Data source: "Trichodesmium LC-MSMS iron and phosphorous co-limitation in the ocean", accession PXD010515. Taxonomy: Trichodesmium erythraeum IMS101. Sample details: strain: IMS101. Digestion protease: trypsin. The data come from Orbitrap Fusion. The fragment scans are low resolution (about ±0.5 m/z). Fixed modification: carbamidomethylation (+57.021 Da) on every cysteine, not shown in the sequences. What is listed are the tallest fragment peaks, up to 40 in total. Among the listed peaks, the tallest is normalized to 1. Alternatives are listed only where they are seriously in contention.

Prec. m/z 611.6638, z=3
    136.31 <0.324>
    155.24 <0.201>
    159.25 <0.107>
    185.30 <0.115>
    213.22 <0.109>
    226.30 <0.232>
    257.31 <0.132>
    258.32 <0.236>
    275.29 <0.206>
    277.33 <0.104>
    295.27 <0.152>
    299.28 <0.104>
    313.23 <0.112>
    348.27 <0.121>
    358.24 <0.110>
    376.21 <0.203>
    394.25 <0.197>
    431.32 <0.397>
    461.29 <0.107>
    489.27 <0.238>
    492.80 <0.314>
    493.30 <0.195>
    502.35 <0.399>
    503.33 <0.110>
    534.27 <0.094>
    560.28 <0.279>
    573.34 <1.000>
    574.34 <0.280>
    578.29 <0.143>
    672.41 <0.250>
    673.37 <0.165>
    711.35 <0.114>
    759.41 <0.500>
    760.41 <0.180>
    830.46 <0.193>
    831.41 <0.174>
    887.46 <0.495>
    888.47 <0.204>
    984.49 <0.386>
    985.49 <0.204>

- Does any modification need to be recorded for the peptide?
  No modifications to list.

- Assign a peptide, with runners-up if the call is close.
    ETYLALGTPGASVAAGVQK (0.99)

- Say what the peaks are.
  136.31: imm Y
275.29: y2
376.21: b3-H2O
394.25: b3
431.32: y4
489.27: b4-H2O
492.80: y11++
502.35: y5
503.33: y5 isotope
534.27: y12-H2O++
560.28: b5-H2O
573.34: y6
574.34: y6 isotope
578.29: b5
672.41: y7
759.41: y8
760.41: y8 isotope
830.46: y9
887.46: y10
888.47: y10 isotope
984.49: y11
985.49: y11 isotope

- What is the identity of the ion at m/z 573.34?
  Ion: y6. m/z: 573.34. Corresponds to the last 6 residues (AAGVQK), charge 1+.

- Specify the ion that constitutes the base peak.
  The signal at m/z 573.34 is annotated y6: the last 6 residues (AAGVQK), charge 1+.

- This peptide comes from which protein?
  Phycocyanin, beta subunit (Tery_5049, Q10UW7), residues 115 to 133.

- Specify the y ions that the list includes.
  y2, y4, y5, y6, y7, y8, y9, y10 and y11.